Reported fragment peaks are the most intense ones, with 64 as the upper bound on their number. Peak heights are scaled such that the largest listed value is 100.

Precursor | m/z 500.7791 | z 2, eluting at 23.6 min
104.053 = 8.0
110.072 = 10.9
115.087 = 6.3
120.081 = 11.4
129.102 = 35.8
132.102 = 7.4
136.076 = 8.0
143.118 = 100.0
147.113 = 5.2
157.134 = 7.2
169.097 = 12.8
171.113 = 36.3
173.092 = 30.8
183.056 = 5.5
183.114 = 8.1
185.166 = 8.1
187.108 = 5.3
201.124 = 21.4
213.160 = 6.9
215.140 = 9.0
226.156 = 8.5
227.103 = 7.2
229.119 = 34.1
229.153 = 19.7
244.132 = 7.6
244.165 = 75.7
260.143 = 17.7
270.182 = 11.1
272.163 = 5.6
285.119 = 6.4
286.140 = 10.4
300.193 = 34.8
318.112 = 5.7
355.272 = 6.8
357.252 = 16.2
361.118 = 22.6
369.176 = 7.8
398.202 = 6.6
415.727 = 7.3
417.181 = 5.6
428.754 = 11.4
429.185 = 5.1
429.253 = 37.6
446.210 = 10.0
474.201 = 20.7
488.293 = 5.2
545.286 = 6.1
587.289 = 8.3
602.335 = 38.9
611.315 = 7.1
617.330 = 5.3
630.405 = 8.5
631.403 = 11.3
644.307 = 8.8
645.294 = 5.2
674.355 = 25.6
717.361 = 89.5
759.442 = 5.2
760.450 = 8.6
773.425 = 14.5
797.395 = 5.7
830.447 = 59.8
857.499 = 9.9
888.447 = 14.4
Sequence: GIIDGGMIPK, probability 99%
Elemental formula: C44H77N11O13S
Share of listed intensity explained: 54%
Cleavages seen: 7 of 9
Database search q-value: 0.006
Order taken from the database: G1-I2
Annotation:
104.053  Imm-M
129.102  y1-H2O
143.118  a2
147.113  y1
171.113  b2
201.124  internal-ID-CO
226.156  y2-H2O
229.119  internal-ID
244.165  y2
286.140  internal-IDG
357.252  y3
361.118  internal-DGGM
415.727  y8^2+
488.293  y4
602.335  y6
644.307  b7
717.361  y7
830.447  y8

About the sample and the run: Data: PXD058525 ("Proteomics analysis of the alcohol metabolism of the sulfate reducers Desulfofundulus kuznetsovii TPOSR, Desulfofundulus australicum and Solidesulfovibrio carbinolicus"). Conditions of this sample: organism: Desulfofundulus kuznetsovii; strain: TPOSR; material: cells; genotype: wild type; treatment: electron donor: lactate (control); dose: 20 mM; time: mid-exponential phase; setting: 55 °C. The proteins were cleaved with trypsin. These are HCD spectra acquired on Orbitrap Exploris 480.